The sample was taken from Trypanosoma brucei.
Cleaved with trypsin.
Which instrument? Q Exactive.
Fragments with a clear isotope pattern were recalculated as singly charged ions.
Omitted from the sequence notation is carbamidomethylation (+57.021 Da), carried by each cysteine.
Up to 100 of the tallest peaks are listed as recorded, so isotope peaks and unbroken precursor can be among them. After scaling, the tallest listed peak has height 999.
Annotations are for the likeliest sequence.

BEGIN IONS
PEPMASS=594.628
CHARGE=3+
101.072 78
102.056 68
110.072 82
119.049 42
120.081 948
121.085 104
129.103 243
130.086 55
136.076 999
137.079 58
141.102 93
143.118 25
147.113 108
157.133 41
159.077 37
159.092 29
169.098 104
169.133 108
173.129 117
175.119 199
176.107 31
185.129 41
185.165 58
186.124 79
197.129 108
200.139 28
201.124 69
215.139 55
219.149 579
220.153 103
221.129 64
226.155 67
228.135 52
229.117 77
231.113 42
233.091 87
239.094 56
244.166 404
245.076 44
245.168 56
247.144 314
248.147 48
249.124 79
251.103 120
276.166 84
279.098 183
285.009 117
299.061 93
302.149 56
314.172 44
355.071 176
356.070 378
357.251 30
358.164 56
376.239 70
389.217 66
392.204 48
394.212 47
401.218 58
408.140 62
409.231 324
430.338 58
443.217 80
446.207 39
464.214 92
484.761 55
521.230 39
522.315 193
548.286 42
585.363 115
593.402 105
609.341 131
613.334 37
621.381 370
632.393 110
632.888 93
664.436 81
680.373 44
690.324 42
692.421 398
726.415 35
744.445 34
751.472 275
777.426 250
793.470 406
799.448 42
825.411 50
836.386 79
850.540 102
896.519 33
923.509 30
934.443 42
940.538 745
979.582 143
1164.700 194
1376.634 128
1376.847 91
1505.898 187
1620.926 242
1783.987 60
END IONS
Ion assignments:
ion	m/z
immonium E	102.056
immonium F	120.081
immonium F isotope	121.085
y1-H2O+	129.103
y1-NH3+	130.086
immonium Y	136.076
immonium Y isotope	137.079
y1+	147.113
y2-H2O+	226.155
y2+	244.166
y2+ isotope	245.168
int. DVV	314.172
y3+	357.251
int. KYP	389.217
int. DVVE	443.217
b4-H2O+	446.207
b4+	464.214
y5+	585.363
y7+	799.448
y15-NH3++	825.411
b8+	836.386
Ranked matches:
- DGKYPAGFM(ox)DVVEIPK - almost certain, 99%
Modifications: oxidation on M9
Chemical formula: C81H124N18O25S
Monoisotopic mass: 1780.8706 Da
Matched intensity: 28%
Backbone bonds with an ion: 7 of 15
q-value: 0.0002
Source protein: 40S ribosomal protein S4 (Tb11.02.1085, Q386F2)
Location: 76-91
Species: Trypanosoma brucei
Observed mass: 1780.862 Da